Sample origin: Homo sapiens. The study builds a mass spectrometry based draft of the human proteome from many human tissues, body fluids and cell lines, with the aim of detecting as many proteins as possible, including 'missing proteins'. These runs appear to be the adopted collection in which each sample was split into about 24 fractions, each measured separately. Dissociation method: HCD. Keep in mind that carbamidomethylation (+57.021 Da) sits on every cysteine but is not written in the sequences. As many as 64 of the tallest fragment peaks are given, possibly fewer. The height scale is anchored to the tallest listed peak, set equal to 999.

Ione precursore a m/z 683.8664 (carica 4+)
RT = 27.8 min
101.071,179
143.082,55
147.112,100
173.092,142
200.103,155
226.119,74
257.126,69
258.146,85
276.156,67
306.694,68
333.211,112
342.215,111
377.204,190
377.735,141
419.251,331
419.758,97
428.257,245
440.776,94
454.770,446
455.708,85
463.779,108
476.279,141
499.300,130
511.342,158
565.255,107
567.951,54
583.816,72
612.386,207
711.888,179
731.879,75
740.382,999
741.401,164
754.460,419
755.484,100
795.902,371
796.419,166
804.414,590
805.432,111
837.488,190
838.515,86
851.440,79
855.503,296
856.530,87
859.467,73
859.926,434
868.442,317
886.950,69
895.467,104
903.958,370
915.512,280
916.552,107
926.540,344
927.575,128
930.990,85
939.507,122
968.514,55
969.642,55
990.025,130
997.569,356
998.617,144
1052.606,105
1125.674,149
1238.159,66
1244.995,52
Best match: RLLQTAATAAQQGGQANHPTAAVVTEK (prob. 99%)
Precursor mass error: -0.0 ppm
Matched intensity: 75%
Protein: Signal transducer and activator of transcription 3 (STAT3, P40763)
Residues whose order the peaks leave open: L2-Q4, G13-A16, N17-H18, P19-V23
Peaks accounted for: 740.382 [y(15)^2]; 804.414 [y(16)^2]; 454.770 [b(9)-18^2]; 859.926 [y(17)-17^2]; 754.460 [b(7)]; 795.902 [y(16)-17^2]; 903.958 [y(18)^2]; 997.569 [b(10)]; 926.540 [b(9)]; 419.251 [b(8)-18^2]; 868.442 [y(17)^2]; 855.503 [b(8)]; 915.512 [y(9)]; 428.257 [b(8)^2]; 612.386 [b(5)]; 837.488 [b(8)-18]; 377.204 [y(3)]; 101.071 [Imm-Q]; 511.342 [b(4)]; 200.103 [int. AQ]; 173.092 [int. TA]; 476.279 [y(4)]; 377.735 [b(7)^2]; 499.300 [b(10)^2]; 333.211 [b(6)-18^2]; 342.215 [b(6)^2]; 463.779 [b(9)^2]; 147.112 [y(1)]; 258.146 [y(2)-18]; 731.879 [y(15)-17^2]; 859.467 [y(26)^3]; 583.816 [y(11)^2]; 257.126 [int. QQ]; 306.694 [b(5)^2]; 276.156 [y(2)]; 143.082 [int. AA]